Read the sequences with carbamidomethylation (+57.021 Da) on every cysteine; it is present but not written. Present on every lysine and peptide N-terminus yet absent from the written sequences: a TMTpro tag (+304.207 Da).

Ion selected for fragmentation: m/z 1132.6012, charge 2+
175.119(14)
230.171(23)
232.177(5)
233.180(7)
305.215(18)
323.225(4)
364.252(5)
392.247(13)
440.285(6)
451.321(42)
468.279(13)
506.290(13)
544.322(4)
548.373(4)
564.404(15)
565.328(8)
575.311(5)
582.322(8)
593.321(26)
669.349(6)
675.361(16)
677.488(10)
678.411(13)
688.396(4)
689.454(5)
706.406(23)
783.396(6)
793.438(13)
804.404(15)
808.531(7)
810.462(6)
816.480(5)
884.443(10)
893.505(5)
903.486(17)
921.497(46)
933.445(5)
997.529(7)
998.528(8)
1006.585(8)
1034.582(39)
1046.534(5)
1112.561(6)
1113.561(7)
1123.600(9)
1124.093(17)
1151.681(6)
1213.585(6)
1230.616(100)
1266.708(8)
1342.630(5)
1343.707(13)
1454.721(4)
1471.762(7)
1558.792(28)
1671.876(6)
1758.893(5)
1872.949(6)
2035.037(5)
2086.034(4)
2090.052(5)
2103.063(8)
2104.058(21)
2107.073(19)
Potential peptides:
- SNSISQIPSLEEMQQLR | 99%
Monoisotopic mass: 2263.1803 Da | Intensity explained: 64% | Backbone bonds with an ion: 13 of 16 | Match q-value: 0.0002 | Source protein: TGF-beta-activated kinase 1 and MAP3K7-binding protein 2 (TAB2, Q9NYJ8) | Protein's organism: Homo sapiens | Order not shown by the fragments: P8-S9, Q14-L16
Identified fragments: 175.119 y(1), 305.215 intact tag, 364.252 a(1), 392.247 b(1), 506.290 b(2), 544.322 y(4), 565.328 a(3), 575.311 b(3)-18, 593.321 b(3), 675.361 y(5), 678.411 a(4), 688.396 b(4)-18, 706.406 b(4), 793.438 b(5), 804.404 y(6), 893.505 a(6), 903.486 b(6)-18, 921.497 b(6), 933.445 y(7), 1006.585 a(7), 1034.582 b(7), 1046.534 y(8), 1123.600 precursor-18^2+, 1124.093 precursor-17^2+, 1213.585 y(10)-17, 1230.616 y(10), 1343.707 y(11), 1454.721 y(12)-17, 1471.762 y(12), 1558.792 y(13), 1671.876 y(14), 1758.893 y(15), 1872.949 y(16)

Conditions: Recorded for this sample: organism: Homo sapiens; influenza A virus; strain: A549; material: cells; fraction: F13. Enzyme used for proteolysis: trypsin. Acquired with HCD fragmentation.